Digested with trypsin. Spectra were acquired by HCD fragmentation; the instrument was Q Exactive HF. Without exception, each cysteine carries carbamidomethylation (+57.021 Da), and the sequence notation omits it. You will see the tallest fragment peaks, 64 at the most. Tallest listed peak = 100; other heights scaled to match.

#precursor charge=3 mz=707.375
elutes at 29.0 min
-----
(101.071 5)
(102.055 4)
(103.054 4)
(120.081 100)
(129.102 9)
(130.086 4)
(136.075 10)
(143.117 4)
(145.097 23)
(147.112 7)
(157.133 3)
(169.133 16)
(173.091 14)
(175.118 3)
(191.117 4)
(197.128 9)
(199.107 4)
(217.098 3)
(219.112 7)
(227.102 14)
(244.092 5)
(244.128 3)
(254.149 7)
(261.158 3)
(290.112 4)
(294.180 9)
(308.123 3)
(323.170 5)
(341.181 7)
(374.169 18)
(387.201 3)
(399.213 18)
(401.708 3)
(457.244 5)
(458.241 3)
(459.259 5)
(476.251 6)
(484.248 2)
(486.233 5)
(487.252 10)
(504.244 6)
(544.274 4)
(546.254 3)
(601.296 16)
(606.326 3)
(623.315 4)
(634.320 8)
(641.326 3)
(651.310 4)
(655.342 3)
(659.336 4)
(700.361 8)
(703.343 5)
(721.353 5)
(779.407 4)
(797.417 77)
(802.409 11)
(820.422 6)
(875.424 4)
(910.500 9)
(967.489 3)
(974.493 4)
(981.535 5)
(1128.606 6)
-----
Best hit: TAPEFIFSVFAIPVGSYFK - 99%
PTMs: none
Theoretical neutral mass: 2119.1030 Da
Explained intensity: 83%
Bond coverage: 13 of 18
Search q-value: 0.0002
Measured neutral mass: 2119.103 Da
Identified fragments:
-----
(101.071 5) <none>
(102.055 4) <imm(E)>
(103.054 4) <none>
(120.081 100) <imm(F)>
(129.102 9) <y_1-H2O>
(130.086 4) <y_1-NH3>
(136.075 10) <imm(Y)>
(143.117 4) <none>
(145.097 23) <a_2>
(147.112 7) <y_1>
(157.133 3) <none>
(169.133 16) <internal PV-CO>
(173.091 14) <b_2>
(175.118 3) <none>
(191.117 4) <internal FA-CO>
(197.128 9) <internal PV>
(199.107 4) <internal PE-CO>
(217.098 3) <none>
(219.112 7) <internal FA>
(227.102 14) <internal PE>
(244.092 5) <none>
(244.128 3) <internal VGS>
(254.149 7) <internal PVG>
(261.158 3) <internal FI>
(290.112 4) <internal GSY-H2O>
(294.180 9) <y_2>
(308.123 3) <internal GSY>
(323.170 5) <none>
(341.181 7) <internal PVGS>
(374.169 18) <internal PEF>
(387.201 3) <none>
(399.213 18) <y_7++>
(401.708 3) <none>
(457.244 5) <y_3>
(458.241 3) <none>
(459.259 5) <none>
(476.251 6) <none>
(484.248 2) <none>
(486.233 5) <none>
(487.252 10) <internal PEFI>
(504.244 6) <internal PVGSY>
(544.274 4) <y_4>
(546.254 3) <b_5>
(601.296 16) <y_5>
(606.326 3) <none>
(623.315 4) <none>
(634.320 8) <internal PEFIF>
(641.326 3) <b_6-H2O>
(651.310 4) <internal PVGSYF>
(655.342 3) <none>
(659.336 4) <b_6>
(700.361 8) <y_6>
(703.343 5) <none>
(721.353 5) <internal PEFIFS>
(779.407 4) <y_7-H2O>
(797.417 77) <y_7>
(802.409 11) <none>
(820.422 6) <none>
(875.424 4) <b_8-H2O>
(910.500 9) <y_8>
(967.489 3) <none>
(974.493 4) <b_9-H2O>
(981.535 5) <y_9>
(1128.606 6) <y_10>
-----